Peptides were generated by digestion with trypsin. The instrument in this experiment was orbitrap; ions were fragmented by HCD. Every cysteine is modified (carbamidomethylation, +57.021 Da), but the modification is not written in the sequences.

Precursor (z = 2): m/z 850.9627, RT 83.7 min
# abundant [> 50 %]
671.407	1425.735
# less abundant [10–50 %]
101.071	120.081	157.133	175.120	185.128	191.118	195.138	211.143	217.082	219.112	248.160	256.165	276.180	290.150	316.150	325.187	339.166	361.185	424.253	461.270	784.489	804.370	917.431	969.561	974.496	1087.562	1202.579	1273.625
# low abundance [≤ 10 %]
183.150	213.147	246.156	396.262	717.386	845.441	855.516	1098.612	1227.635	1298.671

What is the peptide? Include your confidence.
AIAFAEENAIPINVTK
Match probability: 99%

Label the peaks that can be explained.
imm. F = 120.081; a2 = 157.133; int(IP-28) = 183.150; b2 = 185.128; int(AF-28) = 191.118; int(IP) = 211.143; int(AF) = 219.112; y2 = 248.160; b3 = 256.165; int(AFA) = 290.150; int(PIN) = 325.187; int(PINV) = 424.253; y4 = 461.270; y6 = 671.407; y7 = 784.489; y8 = 855.516; b9 = 917.431; y9 = 969.561; y10 = 1098.612

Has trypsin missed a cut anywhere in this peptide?
No, none.

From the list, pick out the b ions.
b2, b3 and b9.

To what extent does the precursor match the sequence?
Error -2.1 ppm vs. calculated m/z 850.9645.

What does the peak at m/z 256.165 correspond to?
The annotation at m/z 256.165 is b3, which stands for the first 3 residues (AIA), charge 1+.